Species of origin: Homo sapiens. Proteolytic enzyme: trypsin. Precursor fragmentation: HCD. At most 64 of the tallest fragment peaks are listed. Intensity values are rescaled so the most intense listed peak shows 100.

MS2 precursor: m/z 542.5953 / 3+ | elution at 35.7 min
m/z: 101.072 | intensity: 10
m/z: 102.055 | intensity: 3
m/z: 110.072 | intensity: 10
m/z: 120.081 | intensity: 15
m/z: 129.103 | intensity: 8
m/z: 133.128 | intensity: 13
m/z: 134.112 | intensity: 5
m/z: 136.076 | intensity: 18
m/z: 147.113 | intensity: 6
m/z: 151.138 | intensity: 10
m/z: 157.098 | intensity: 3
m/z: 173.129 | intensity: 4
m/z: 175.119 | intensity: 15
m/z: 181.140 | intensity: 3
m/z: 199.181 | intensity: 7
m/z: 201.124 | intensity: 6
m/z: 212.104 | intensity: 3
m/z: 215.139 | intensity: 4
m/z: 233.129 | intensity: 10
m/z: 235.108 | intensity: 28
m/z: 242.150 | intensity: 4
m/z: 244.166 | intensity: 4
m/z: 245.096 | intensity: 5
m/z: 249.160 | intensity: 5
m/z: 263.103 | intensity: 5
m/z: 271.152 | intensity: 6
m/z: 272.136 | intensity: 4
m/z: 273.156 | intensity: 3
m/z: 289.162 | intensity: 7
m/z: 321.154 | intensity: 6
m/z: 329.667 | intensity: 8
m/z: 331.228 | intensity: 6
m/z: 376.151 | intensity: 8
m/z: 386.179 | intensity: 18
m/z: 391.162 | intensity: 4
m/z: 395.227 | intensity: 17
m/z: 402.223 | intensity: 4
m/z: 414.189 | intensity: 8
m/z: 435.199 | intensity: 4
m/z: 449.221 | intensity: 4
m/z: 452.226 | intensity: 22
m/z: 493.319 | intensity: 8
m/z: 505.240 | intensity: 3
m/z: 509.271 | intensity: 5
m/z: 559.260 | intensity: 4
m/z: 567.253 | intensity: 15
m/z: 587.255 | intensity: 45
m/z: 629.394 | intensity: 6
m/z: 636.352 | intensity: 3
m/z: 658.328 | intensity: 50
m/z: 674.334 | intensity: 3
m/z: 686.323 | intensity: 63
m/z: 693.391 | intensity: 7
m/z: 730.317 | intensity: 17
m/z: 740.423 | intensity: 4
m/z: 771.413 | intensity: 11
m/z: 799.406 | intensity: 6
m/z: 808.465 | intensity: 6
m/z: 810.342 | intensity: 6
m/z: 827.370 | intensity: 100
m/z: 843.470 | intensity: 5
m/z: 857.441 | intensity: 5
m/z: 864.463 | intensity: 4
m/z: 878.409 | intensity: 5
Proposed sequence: NRN[Deamidated]SNVIPYDYNR, 70%; NRNSN[Deamidated]VIPYDYNR, 15%; N[Deamidated]RNSNVIPYDYNR, 15%
The peaks do not settle the modification site.
Protein: Receptor-type tyrosine-protein phosphatase C (PTPRC, P08575)
Position in protein: 972-984
Explained peaks for the leading candidate: 136.076 = Y immonium, 175.119 = y1+, 271.152 = b2+, 272.136 = y2-NH3+, 289.162 = y2+, 376.151 = internal PYD, 386.179 = b3+, 414.189 = y6++, 435.199 = y3-NH3+, 452.226 = y3+, 559.260 = a5+, 567.253 = y4+, 587.255 = b5+, 658.328 = a6+, 686.323 = b6+, 730.317 = y5+, 771.413 = a7+, 799.406 = b7+, 810.342 = y6-NH3+, 827.370 = y6+